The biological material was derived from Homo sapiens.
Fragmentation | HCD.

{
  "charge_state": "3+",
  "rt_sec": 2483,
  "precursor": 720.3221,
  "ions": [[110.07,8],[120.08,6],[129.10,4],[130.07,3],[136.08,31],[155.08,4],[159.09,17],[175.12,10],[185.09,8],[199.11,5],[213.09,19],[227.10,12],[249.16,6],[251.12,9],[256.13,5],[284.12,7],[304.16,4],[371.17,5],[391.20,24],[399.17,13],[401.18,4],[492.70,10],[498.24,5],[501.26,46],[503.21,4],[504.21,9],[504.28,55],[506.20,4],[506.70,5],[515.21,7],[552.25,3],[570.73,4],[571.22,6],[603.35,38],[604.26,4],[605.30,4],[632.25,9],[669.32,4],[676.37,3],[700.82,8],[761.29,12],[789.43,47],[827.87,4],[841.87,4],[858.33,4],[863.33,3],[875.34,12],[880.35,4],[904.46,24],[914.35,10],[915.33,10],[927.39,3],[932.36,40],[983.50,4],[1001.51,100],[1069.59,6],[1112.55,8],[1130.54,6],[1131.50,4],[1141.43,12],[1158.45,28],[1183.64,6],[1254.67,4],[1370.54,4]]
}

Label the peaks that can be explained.
110.07 (imm H); 120.08 (imm F); 155.08 (internal GP); 159.09 (imm W); 175.12 (y(1)); 185.09 (internal PD-28); 199.11 (internal PE-28); 213.09 (internal PD); 227.10 (internal PE); 251.12 (a(2)); 284.12 (internal GPE); 304.16 (y(2)); 391.20 (y(3)); 399.17 (internal PDW); 401.18 (internal DWV); 498.24 (internal PDWV); 501.26 (y(8)(2+)); 503.21 (b(4)); 504.28 (y(4)); 506.20 (b(9)-18(2+)); 506.70 (b(9)-18(2+) 13C); 515.21 (b(9)(2+)); 570.73 (b(10)-18(2+)); 571.22 (b(10)-17(2+)); 603.35 (y(5)); 604.26 (a(5)); 605.30 (y(10)-18(2+)); 632.25 (b(5)); 761.29 (b(6)); 789.43 (y(6)); 875.34 (b(7)); 904.46 (y(7)); 914.35 (b(8)-18); 915.33 (b(8)-17); 932.36 (b(8)); 983.50 (y(8)-18); 1001.51 (y(8)); 1112.55 (y(9)-18); 1130.54 (y(9)); 1141.43 (b(10)-17); 1158.45 (b(10)); 1370.54 (b(12))

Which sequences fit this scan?
1. MFSHEENGPEPDWVLSER 0.99

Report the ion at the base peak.
The peak at m/z 1001.51 is y(8): the last 8 residues (PDWVLSER), charge 1+.

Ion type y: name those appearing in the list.
y1, y2, y3, y4, y5, y6, y7, y8 and y9.

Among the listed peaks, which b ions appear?
b4, b5, b6, b7, b8, b9, b10 and b12.

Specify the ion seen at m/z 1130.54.
The ion y(9) accounts for m/z 1130.54: the last 9 residues (EPDWVLSER), charge 1+.